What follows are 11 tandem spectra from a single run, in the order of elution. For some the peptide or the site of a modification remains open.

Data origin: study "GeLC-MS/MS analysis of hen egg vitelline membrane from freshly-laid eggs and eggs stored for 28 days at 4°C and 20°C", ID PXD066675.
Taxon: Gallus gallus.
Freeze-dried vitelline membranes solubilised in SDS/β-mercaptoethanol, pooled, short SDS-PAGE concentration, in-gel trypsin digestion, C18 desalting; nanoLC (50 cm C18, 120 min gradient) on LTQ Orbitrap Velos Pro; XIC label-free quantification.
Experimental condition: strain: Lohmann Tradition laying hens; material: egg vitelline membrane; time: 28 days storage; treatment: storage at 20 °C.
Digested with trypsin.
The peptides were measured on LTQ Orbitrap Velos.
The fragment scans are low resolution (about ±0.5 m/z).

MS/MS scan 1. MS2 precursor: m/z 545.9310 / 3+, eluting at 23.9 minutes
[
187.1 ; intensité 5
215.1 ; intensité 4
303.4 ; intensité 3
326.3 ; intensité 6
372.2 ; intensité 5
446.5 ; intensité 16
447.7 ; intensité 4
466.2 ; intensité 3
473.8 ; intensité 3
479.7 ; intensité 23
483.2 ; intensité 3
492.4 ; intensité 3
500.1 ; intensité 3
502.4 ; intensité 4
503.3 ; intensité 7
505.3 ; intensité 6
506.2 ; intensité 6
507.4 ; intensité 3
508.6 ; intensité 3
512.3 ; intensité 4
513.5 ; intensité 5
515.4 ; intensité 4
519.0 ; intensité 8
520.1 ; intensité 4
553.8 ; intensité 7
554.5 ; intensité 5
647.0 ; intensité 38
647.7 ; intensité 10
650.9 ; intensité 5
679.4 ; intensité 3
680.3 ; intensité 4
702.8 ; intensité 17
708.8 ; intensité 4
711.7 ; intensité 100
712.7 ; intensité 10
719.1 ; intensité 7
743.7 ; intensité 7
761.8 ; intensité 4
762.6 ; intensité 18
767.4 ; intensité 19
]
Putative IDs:
1. LTEWTNPNTM(ox)EKR: 65%
2. LTEWTNP(ox)NTMEKR: 5%
The peaks do not settle the modification site.
Identified fragments (best match): 187.1 (a2), 215.1 (b2), 303.4 (y2), 446.5 (y7++), 503.3 (y8++), 512.3 (b4-H2O), 553.8 (y9++), 647.0 (y10++), 680.3 (y5), 702.8 (y11-NH3++ or y11-H2O++), 711.7 (y11++), 761.8 (y12++)

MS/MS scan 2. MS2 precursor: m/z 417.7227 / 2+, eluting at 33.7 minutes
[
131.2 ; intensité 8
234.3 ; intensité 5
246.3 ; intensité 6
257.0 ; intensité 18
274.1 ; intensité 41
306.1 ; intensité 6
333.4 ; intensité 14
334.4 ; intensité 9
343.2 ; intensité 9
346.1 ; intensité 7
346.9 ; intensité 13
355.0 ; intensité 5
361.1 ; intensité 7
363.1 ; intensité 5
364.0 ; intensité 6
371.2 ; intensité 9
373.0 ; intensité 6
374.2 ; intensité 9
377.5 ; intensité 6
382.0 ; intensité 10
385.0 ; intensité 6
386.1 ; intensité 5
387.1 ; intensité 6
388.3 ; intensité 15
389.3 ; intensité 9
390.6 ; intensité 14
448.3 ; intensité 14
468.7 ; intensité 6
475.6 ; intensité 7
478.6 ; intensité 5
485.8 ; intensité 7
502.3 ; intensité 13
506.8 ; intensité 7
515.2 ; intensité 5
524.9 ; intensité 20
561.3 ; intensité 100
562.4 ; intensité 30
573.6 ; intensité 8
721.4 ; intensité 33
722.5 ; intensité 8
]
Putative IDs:
1. LC(cam)LDVSK: 99%
Theoretical neutral mass: 833.4317 Da | Precursor mass error: -1.0 ppm | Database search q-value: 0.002 | Residues whose order the peaks leave open: S6-K7
Identified fragments: 234.3 (y2), 274.1 (b2), 333.4 (y3), 448.3 (y4), 502.3 (b4), 561.3 (y5), 562.4 (y5 isotope), 721.4 (y6), 722.5 (y6 isotope)

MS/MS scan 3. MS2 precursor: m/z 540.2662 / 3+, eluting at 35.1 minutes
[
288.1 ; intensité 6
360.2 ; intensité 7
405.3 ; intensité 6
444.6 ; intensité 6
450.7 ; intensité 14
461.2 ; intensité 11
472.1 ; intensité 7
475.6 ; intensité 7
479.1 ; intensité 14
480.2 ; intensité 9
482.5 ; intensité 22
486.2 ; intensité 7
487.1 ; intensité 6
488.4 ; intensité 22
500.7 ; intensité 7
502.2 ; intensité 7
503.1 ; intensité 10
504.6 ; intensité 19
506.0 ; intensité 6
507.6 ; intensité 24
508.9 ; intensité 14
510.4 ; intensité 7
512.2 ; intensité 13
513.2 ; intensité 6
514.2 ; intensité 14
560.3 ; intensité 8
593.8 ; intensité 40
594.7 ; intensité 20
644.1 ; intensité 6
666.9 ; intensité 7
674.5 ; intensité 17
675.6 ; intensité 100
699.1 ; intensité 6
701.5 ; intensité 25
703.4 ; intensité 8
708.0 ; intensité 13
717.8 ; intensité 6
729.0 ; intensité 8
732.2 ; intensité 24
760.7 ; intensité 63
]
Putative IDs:
1. VGLYTQC(cam)MGPAH(ox)LR: 45%
2. VGLYTQC(cam)M(ox)GPAHLR: 15%
3. VGLYTQC(cam)MGP(ox)AHLR: 10%
The peaks do not settle the modification site.
Identified fragments (best match): 288.1 (y2), 450.7 (y11+++), 479.1 (y8++), 488.4 (y12+++), 507.6 (y13+++), 512.2 (y4), 513.2 (y4 isotope), 593.8 (y10++), 675.6 (y11++), 732.2 (y12++), 760.7 (y13++)

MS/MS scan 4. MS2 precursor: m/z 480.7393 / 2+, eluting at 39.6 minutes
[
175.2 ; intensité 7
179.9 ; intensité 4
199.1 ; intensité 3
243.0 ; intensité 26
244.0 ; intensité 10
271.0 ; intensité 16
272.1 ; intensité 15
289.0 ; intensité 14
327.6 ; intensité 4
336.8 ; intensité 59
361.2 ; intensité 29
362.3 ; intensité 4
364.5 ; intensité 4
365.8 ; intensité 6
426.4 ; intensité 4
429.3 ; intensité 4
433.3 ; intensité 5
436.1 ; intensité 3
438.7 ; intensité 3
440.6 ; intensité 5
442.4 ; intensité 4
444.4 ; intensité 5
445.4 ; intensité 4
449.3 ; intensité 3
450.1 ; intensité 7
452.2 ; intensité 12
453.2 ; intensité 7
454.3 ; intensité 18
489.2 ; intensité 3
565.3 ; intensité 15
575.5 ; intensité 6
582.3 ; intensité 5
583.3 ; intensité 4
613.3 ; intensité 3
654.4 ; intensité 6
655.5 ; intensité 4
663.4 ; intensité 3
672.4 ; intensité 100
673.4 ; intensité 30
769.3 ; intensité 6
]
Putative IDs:
1. QC(cam)PTLWR: 98%
Theoretical neutral mass: 959.4647 Da | Precursor mass error: -0.7 ppm | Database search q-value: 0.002 | Residues whose order the peaks leave open: Q1-C2, T4-L5
Identified fragments: 175.2 (y1), 271.0 (b2-H2O), 289.0 (b2), 336.8 (y5++), 361.2 (y2), 362.3 (y2 isotope), 575.5 (y4), 582.3 (b5-H2O), 654.4 (y5-H2O), 672.4 (y5), 673.4 (y5 isotope), 769.3 (b6-NH3)

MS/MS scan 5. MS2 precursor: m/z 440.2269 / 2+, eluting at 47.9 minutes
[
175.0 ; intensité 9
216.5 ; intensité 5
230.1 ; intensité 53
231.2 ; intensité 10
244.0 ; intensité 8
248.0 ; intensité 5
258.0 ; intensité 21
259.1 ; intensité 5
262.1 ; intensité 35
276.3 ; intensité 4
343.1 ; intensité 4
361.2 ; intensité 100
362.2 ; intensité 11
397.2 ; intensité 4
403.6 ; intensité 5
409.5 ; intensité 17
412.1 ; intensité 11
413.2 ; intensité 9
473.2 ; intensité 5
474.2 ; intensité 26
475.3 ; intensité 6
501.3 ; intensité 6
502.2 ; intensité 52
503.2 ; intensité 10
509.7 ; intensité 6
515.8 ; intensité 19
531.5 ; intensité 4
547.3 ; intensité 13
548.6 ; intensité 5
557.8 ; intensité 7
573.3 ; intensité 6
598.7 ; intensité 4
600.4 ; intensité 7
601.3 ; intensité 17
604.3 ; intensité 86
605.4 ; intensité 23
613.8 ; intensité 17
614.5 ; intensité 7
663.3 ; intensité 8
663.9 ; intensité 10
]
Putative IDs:
1. QFGWVSR: 99%
Theoretical neutral mass: 878.4399 Da | Precursor mass error: -0.7 ppm | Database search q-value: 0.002 | Residues whose order the peaks leave open: Q1-F2
Identified fragments: 175.0 (y1), 244.0 (y2-H2O), 248.0 (a2), 258.0 (b2-H2O), 262.1 (y2), 361.2 (y3), 362.2 (y3 isotope), 501.3 (b4-H2O), 502.2 (b4-NH3), 503.2 (b4-NH3 isotope), 547.3 (y4), 600.4 (b5-H2O), 601.3 (b5-NH3), 604.3 (y5), 605.4 (y5 isotope)

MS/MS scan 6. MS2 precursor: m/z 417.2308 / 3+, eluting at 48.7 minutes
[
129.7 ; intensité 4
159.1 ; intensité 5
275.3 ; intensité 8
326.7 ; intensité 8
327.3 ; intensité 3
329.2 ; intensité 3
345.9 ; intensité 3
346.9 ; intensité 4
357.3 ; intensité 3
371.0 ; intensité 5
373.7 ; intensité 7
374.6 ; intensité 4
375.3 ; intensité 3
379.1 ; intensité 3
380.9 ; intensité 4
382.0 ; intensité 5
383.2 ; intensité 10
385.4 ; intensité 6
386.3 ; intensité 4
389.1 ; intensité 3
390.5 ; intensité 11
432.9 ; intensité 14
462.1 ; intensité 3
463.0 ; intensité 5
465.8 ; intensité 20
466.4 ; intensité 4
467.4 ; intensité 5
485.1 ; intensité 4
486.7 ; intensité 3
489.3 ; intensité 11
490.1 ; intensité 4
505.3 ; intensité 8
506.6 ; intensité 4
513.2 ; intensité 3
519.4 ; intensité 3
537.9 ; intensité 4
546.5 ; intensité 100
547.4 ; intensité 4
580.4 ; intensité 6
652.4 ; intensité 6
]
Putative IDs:
1. GTNLVLFN(deam)DKK: 98%
Theoretical neutral mass: 1248.6714 Da | Precursor mass error: -0.7 ppm | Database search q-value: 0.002 | Residues whose order the peaks leave open: G1-T2, N8-D9
Identified fragments: 159.1 (b2), 275.3 (y2), 383.2 (y6++), 432.9 (y7++), 489.3 (y8++), 505.3 (y4), 546.5 (y9++), 580.4 (b6-H2O), 652.4 (y5)

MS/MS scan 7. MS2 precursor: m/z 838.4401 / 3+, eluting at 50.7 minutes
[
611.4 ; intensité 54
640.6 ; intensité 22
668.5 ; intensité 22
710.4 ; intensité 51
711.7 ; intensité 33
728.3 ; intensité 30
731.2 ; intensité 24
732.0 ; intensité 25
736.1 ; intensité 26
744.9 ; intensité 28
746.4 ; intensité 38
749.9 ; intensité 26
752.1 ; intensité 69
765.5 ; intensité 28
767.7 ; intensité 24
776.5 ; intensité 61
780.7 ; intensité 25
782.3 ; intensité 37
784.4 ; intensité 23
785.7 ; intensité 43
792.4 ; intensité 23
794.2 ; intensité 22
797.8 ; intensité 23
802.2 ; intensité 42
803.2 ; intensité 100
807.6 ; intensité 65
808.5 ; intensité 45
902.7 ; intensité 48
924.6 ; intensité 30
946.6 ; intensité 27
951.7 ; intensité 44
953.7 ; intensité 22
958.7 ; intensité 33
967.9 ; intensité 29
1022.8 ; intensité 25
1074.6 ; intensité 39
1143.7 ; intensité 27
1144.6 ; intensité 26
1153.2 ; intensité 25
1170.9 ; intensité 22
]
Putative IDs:
1. (cam)-AVAGSHPVAVQC(cam)QEAQLVVTVHR: 25%
2. AVAGSH(cam)PVAVQC(cam)QEAQLVVTVHR: 10%
The peaks do not settle the modification site.
Identified fragments (best match): 611.4 (y5), 640.6 (y11++), 710.4 (y6), 746.4 (b14++), 776.5 (b8), 780.7 (b22+++), 782.3 (b15++), 784.4 (y13++), 902.7 (b17++), 946.6 (b10), 951.7 (y8), 967.9 (y17++), 1074.6 (b11), 1143.7 (y21++)

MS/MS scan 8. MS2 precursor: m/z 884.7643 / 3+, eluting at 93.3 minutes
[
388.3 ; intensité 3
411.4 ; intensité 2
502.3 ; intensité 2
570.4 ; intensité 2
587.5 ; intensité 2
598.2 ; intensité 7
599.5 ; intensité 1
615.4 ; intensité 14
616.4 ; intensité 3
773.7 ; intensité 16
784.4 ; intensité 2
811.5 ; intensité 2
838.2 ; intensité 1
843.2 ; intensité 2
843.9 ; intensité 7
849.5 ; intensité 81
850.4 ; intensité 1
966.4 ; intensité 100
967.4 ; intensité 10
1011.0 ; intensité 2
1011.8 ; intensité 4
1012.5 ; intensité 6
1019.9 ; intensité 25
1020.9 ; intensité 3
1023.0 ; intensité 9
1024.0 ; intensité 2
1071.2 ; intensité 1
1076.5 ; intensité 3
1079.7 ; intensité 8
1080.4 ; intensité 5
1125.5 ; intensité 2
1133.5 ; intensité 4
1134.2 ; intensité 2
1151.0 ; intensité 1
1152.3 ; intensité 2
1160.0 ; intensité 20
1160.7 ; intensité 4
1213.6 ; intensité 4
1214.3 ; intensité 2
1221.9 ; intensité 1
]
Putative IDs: none found

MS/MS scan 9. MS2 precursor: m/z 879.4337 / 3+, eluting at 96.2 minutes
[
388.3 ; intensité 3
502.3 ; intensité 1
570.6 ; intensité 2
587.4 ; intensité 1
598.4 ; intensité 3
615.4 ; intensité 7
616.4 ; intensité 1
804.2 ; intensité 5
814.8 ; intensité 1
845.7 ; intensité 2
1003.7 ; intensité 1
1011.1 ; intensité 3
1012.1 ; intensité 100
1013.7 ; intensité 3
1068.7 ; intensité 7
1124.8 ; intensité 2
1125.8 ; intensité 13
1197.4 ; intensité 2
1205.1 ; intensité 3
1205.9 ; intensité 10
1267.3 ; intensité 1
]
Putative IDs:
1. HGEDAGVVC(cam)SGTAEAAP(ox)LRLVNGPSR: 15%
2. HGEDAGVVC(cam)SGTAEAAPLRLVNGP(ox)SR: 15%
The peaks do not settle the modification site.
Identified fragments (best match): 598.4 (y11++), 1012.1 (y9), 1124.8 (y10)

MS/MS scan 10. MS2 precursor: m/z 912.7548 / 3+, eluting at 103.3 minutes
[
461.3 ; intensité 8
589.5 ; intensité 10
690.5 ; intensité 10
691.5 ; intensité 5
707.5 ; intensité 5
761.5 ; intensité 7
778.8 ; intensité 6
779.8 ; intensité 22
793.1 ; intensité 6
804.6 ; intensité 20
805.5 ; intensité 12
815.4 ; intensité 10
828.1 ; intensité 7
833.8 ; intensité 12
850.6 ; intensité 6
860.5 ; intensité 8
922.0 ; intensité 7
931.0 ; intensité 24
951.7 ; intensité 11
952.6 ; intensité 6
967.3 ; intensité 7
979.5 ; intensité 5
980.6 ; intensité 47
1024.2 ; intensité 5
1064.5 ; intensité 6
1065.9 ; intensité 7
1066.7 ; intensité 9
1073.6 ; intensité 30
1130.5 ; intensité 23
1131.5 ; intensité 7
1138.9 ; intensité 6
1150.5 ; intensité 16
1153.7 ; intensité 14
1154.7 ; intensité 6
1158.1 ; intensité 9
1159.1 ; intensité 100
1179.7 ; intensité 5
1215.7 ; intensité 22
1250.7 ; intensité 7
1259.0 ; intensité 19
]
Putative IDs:
1. GYSLGNWVC(cam)AAKFESN(deam)FNTQATNR: 40%
2. GYSLGNWVC(cam)AAKFESNFN(deam)TQATNR: 35%
3. GYSLGNWVC(cam)AAKFESNFNTQ(deam)ATNR: 10%
4. GYSLGN(deam)WVC(cam)AAKFESNFNTQATNR: 5%
The peaks do not settle the modification site.
Identified fragments (best match): 461.3 (y4), 589.5 (y5), 690.5 (y6), 691.5 (y6 isotope), 761.5 (b7-NH3), 779.8 (y13++), 804.6 (y7), 805.5 (y7 isotope), 833.8 (y22-H2O+++ or y22-NH3+++), 850.6 (y15++), 860.5 (b8-NH3), 951.7 (y8), 952.6 (y8 isotope), 967.3 (b17++), 1024.2 (b18++), 1066.7 (y9), 1130.5 (y19++), 1138.9 (b20++), 1153.7 (y10), 1154.7 (y10 isotope), 1179.7 (b11), 1259.0 (y22++)

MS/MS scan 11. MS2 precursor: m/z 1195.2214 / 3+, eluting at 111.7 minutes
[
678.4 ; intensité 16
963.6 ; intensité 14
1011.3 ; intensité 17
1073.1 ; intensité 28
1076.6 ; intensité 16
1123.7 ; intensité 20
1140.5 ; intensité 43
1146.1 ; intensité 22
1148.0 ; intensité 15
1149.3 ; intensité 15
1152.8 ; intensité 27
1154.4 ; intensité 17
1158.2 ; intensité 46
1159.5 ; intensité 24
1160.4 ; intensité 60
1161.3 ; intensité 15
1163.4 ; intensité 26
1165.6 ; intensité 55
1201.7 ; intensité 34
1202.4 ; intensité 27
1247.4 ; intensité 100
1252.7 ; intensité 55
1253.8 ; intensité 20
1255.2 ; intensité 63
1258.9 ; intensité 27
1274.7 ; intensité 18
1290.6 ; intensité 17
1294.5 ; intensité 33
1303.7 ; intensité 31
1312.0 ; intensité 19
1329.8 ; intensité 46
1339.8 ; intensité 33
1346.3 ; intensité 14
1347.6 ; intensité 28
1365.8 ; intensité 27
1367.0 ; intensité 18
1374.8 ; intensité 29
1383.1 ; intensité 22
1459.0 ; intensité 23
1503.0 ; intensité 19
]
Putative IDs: no peptide assigned